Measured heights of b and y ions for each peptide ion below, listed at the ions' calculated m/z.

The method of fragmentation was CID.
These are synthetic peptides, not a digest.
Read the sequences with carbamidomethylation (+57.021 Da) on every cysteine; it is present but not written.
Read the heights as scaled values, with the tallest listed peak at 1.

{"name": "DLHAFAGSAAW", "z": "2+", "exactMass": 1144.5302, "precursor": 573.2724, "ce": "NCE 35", "mz_array": [205.0972, 229.1183, 276.1343, 328.1635, 347.1714, 366.1772, 400.1903, 434.2034, 435.7089, 437.2143, 459.2169, 471.2274, 491.2249, 515.7589, 562.2620, 584.2827, 655.3198, 709.3304, 712.3413, 780.3675, 799.3734, 870.4105, 917.4265, 941.4476], "intensity_array": [0.29, 0.01, 0.12, 0.01, 0.03, 0.01, 0.01, 0.02, 0.08, 0.02, 0.01, 0.17, 0.05, 0.02, 0.07, 0.05, 0.07, 0.01, 0.03, 0.01, 0.07, 0.16, 0.01, 1.00], "annotation": ["y1", "b2", "y2", "b6 2+", "y3", "b3", "b8 2+", "y4", "b9 2+", "b4", "y9 2+", "b10 2+", "y5", "y10 2+", "y6", "b5", "b6", "y7", "b7", "y8", "b8", "b9", "y9", "b10"]}

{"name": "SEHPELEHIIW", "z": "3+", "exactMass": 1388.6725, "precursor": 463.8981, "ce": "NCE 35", "mz_array": [205.0972, 217.0819, 226.1004, 290.6217, 318.1812, 347.1638, 349.1870, 354.1408, 405.7291, 411.6851, 431.2653, 451.1936, 470.2504, 480.2145, 518.7767, 536.7565, 568.3242, 580.2361, 587.3062, 593.2986, 651.8275, 693.3203, 697.3668, 810.4509, 822.3629, 959.4218, 1036.5463, 1072.5059], "intensity_array": [0.25, 0.01, 0.01, 0.01, 0.04, 0.01, 0.01, 0.03, 0.01, 0.01, 0.01, 0.01, 0.01, 0.06, 0.05, 0.49, 0.01, 0.06, 0.03, 1.00, 0.01, 0.01, 0.01, 0.01, 0.01, 0.01, 0.01, 0.01], "annotation": ["y1", "b2", "b4 2+", "b5 2+", "y2", "b6 2+", "y5 2+", "b3", "y6 2+", "b7 2+", "y3", "b4", "y7 2+", "b8 2+", "y8 2+", "b9 2+", "y4", "b5", "y9 2+", "b10 2+", "y10 2+", "b6", "y5", "y6", "b7", "b8", "y8", "b9"]}

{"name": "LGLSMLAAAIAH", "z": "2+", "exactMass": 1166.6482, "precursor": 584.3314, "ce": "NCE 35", "mz_array": [171.1128, 227.1139, 277.1583, 284.1969, 340.1979, 371.2289, 399.2206, 411.2350, 482.2722, 499.2786, 502.2694, 527.7893, 553.3093, 615.3535, 666.3933, 686.3906, 757.4277, 797.4338, 828.4648, 884.4658, 941.5488, 997.5499, 1012.5859, 1054.5714], "intensity_array": [0.01, 0.09, 0.01, 0.07, 0.28, 0.20, 0.02, 0.47, 0.62, 0.16, 0.31, 0.02, 1.00, 0.30, 0.94, 0.25, 0.22, 0.42, 0.25, 0.63, 0.08, 0.07, 0.06, 0.06], "annotation": ["b2", "y2", "y6 2+", "b3", "y3", "b4", "y8 2+", "y4", "y5", "y10 2+", "b5", "y11 2+", "y6", "b6", "y7", "b7", "b8", "y8", "b9", "y9", "b10", "y10", "b11", "y11"]}

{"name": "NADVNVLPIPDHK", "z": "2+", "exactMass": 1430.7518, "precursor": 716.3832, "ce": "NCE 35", "mz_array": [284.1717, 301.1143, 399.1987, 400.1827, 410.2398, 496.2514, 514.2256, 516.7955, 566.3297, 609.3355, 613.2940, 623.8431, 643.3304, 659.3617, 706.3882, 726.3781, 819.4723, 823.4308, 918.5407, 936.5149, 1032.5836, 1033.5676, 1131.6521, 1148.5946, 1246.6790, 1285.6536], "intensity_array": [0.12, 0.08, 0.03, 0.09, 0.01, 0.62, 0.07, 0.01, 0.08, 0.06, 0.35, 0.09, 0.01, 0.04, 1.00, 0.15, 0.64, 0.02, 0.13, 0.24, 0.32, 0.19, 0.08, 0.04, 0.03, 0.04], "annotation": ["y2", "b3", "y3", "b4", "y7 2+", "y4", "b5", "y9 2+", "y10 2+", "y5", "b6", "y11 2+", "b12 2+", "y12 2+", "y6", "b7", "y7", "b8", "y8", "b9", "y9", "b10", "y10", "b11", "y11", "b12"]}

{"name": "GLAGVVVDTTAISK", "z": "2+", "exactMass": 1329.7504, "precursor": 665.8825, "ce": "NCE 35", "mz_array": [234.1448, 242.1499, 299.1714, 347.2289, 368.1978, 398.2398, 417.7320, 418.2660, 467.2662, 497.3082, 516.8004, 519.3137, 545.3112, 580.8297, 596.3766, 620.3614, 637.3718, 711.4036, 735.3883, 812.4512, 834.4567, 913.4989, 933.5251, 984.5360, 1032.5935, 1089.6150, 1097.6201, 1160.6521, 1184.6521], "intensity_array": [0.06, 0.02, 0.05, 0.05, 0.01, 0.30, 0.01, 0.11, 0.01, 0.31, 0.01, 0.05, 0.01, 0.11, 0.19, 0.08, 0.01, 0.04, 0.34, 0.04, 0.70, 0.07, 1.00, 0.05, 0.05, 0.10, 0.15, 0.03, 0.03], "annotation": ["y2", "b3", "b4", "y3", "y7 2+", "b5", "y8 2+", "y4", "y9 2+", "b6", "y10 2+", "y5", "y11 2+", "y12 2+", "b7", "y6", "y13 2+", "b8", "y7", "b9", "y8", "b10", "y9", "b11", "y10", "y11", "b12", "y12", "b13"]}

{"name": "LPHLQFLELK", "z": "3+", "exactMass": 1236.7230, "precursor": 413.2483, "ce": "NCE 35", "mz_array": [130.6021, 147.1128, 174.6051, 195.1234, 211.1441, 231.1472, 251.6654, 260.1969, 295.1765, 325.1996, 348.2030, 368.7107, 389.2289, 389.2395, 425.2527, 445.7709, 461.2871, 502.3235, 546.3160, 589.3456, 649.3920, 736.4141, 777.4505, 849.4981, 890.5346, 978.5407, 1027.5935], "intensity_array": [0.03, 0.08, 0.01, 0.01, 0.03, 0.02, 0.09, 1.00, 0.32, 0.16, 0.18, 0.16, 0.38, 0.38, 0.08, 0.06, 0.09, 0.45, 0.03, 0.19, 0.61, 0.23, 0.05, 0.07, 0.10, 0.07, 0.01], "annotation": ["y2 2+", "y1", "b3 2+", "y3 2+", "b2", "b4 2+", "y4 2+", "y2", "b5 2+", "y5 2+", "b3", "b6 2+", "y6 2+", "y3", "b7 2+", "y7 2+", "b4", "y4", "b9 2+", "b5", "y5", "b6", "y6", "b7", "y7", "b8", "y8"]}

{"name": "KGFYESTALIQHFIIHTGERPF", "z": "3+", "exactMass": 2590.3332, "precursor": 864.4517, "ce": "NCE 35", "mz_array": [263.1390, 303.1557, 313.1526, 333.1921, 407.1925, 419.2401, 422.2090, 442.7111, 478.7511, 496.2554, 499.2531, 535.2931, 548.2827, 555.7951, 605.3042, 608.8273, 625.2980, 677.3568, 688.3539, 706.3519, 712.3301, 741.3860, 761.8881, 797.9281, 813.3777, 818.4301, 843.4108, 854.4701, 874.9722, 884.4149, 889.9886, 940.5125, 943.5016, 956.4948, 984.0285, 994.0255, 997.4989, 1022.5362, 1048.5498, 1069.5789, 1087.0575, 1110.5830, 1130.0814, 1165.1080, 1203.6157, 1213.6344, 1216.6473, 1232.1265, 1238.6416, 1353.7062, 1375.7004, 1481.7648, 1522.7689, 1594.8489, 1635.8529, 1707.9330, 1748.9370, 1778.9701, 1885.9960, 1967.0498, 1987.0436], "intensity_array": [0.02, 0.01, 0.01, 0.02, 0.01, 0.12, 0.04, 0.01, 0.03, 0.06, 0.02, 0.02, 0.05, 0.02, 0.30, 0.08, 0.11, 0.28, 0.70, 0.52, 0.06, 0.09, 0.94, 0.10, 0.07, 0.70, 1.00, 0.08, 0.23, 0.12, 0.12, 0.15, 0.42, 0.84, 0.43, 0.20, 0.28, 0.07, 0.34, 0.76, 0.18, 0.24, 0.38, 0.24, 0.21, 0.03, 0.40, 0.73, 0.39, 0.16, 0.06, 0.06, 0.02, 0.01, 0.02, 0.01, 0.03, 0.01, 0.01, 0.01, 0.01], "annotation": ["y2", "y5 2+", "b5 2+", "b3", "b7 2+", "y3", "y7 2+", "b8 2+", "y8 2+", "b4", "b9 2+", "y9 2+", "y4", "b10 2+", "y5", "y10 2+", "b5", "y11 2+", "b12 2+", "y6", "b6", "y12 2+", "b13 2+", "y13 2+", "b7", "b14 2+", "y7", "y14 2+", "b15 2+", "b8", "y15 2+", "y16 2+", "b16 2+", "y8", "y17 2+", "b17 2+", "b9", "b18 2+", "y18 2+", "y9", "b19 2+", "b10", "y19 2+", "b20 2+", "y20 2+", "b21 2+", "y10", "y21 2+", "b11", "y11", "b12", "y12", "b13", "y13", "b14", "y14", "b15", "y15", "b16", "y17", "b17"]}

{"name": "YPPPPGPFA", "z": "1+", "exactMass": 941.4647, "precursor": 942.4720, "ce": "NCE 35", "mz_array": [334.1761, 358.1761, 391.1976, 455.2289, 488.2504, 552.2817, 585.3031, 609.3031, 682.3559, 706.3559, 779.4086, 853.4243], "intensity_array": [0.02, 0.01, 0.01, 0.01, 0.09, 0.01, 0.19, 0.02, 1.00, 0.01, 0.10, 0.03], "annotation": ["y3", "b3", "y4", "b4", "y5", "b5", "y6", "b6", "y7", "b7", "y8", "b8"]}

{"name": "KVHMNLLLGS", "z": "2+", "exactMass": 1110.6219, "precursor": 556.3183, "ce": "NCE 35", "mz_array": [163.0713, 228.1707, 276.1554, 305.6601, 362.2021, 365.2296, 389.2395, 418.7442, 475.2862, 492.2708, 496.2701, 502.3235, 503.7970, 610.3130, 616.3665, 723.3970, 747.4069, 836.4811, 884.4658, 949.5652, 983.5342, 1006.5866], "intensity_array": [0.01, 0.01, 0.04, 0.01, 0.01, 0.05, 0.02, 0.13, 1.00, 0.01, 0.04, 0.03, 0.46, 0.03, 0.02, 0.06, 0.03, 0.25, 0.04, 0.10, 0.01, 0.01], "annotation": ["y2", "b2", "y3", "b5 2+", "b6 2+", "b3", "y4", "b7 2+", "b8 2+", "y9 2+", "b4", "y5", "b9 2+", "b5", "y6", "b6", "y7", "b7", "y8", "b8", "y9", "b9"]}

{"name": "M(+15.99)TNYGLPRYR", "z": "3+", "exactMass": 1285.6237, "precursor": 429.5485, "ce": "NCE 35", "mz_array": [175.1190, 249.0903, 296.1717, 338.1823, 352.7137, 363.1333, 381.2245, 462.7561, 475.2317, 494.2834, 519.7776, 526.1966, 556.7633, 570.3015, 583.2181, 591.3362, 696.3021, 704.4202, 761.4417, 924.5050], "intensity_array": [0.03, 0.19, 0.46, 0.01, 0.29, 0.05, 0.96, 0.44, 0.02, 0.01, 1.00, 0.07, 0.01, 0.62, 0.01, 0.02, 0.01, 0.01, 0.01, 0.01], "annotation": ["y1", "b2", "y4 2+", "y2", "y5 2+", "b3", "y6 2+", "y7 2+", "b8 2+", "y3", "y8 2+", "b4", "b9 2+", "y9 2+", "b5", "y4", "b6", "y5", "y6", "y7"]}

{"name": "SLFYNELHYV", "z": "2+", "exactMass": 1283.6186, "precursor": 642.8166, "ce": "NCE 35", "mz_array": [201.1234, 281.1496, 348.1918, 418.2085, 469.2243, 502.7455, 511.2551, 531.2925, 542.7585, 584.2771, 599.3006, 625.2980, 660.3351, 754.3406, 774.3781, 867.4247, 937.4414, 1004.4836, 1084.5098, 1167.5470], "intensity_array": [0.01, 0.01, 0.02, 0.02, 0.01, 0.01, 1.00, 0.02, 0.10, 0.02, 0.01, 0.14, 0.01, 0.01, 0.04, 0.01, 0.05, 0.01, 0.05, 0.01], "annotation": ["b2", "y2", "b3", "y3", "y7 2+", "b8 2+", "b4", "y4", "y8 2+", "b9 2+", "y9 2+", "b5", "y5", "b6", "y6", "b7", "y7", "b8", "y8", "b9"]}

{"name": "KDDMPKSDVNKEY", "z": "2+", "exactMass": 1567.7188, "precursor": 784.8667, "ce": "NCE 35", "mz_array": [244.1292, 311.1237, 358.1758, 359.1561, 384.1821, 439.2187, 459.2053, 490.1966, 508.7395, 540.2720, 553.2617, 565.7610, 587.2494, 605.7922, 629.8085, 652.3301, 663.3057, 694.3297, 715.3444, 720.8192, 767.3570, 802.3763, 854.3890, 917.4033, 982.4840, 1016.4717, 1079.5367, 1130.5146, 1210.5773, 1258.6096, 1325.6042, 1387.6522, 1440.6311], "intensity_array": [0.06, 0.01, 0.01, 0.15, 0.01, 0.06, 0.01, 0.15, 0.01, 0.03, 0.06, 0.02, 0.02, 0.04, 0.59, 0.15, 0.07, 1.00, 0.14, 0.26, 0.18, 0.02, 0.11, 0.29, 0.04, 0.21, 0.44, 0.23, 0.25, 0.08, 0.12, 0.01, 0.04], "annotation": ["b2", "y2", "b6 2+", "b3", "y6 2+", "y3", "b8 2+", "b4", "b9 2+", "y9 2+", "y4", "b10 2+", "b5", "y10 2+", "b11 2+", "y5", "y11 2+", "b12 2+", "b6", "y12 2+", "y6", "b7", "y7", "b8", "y8", "b9", "y9", "b10", "y10", "b11", "y11", "b12", "y12"]}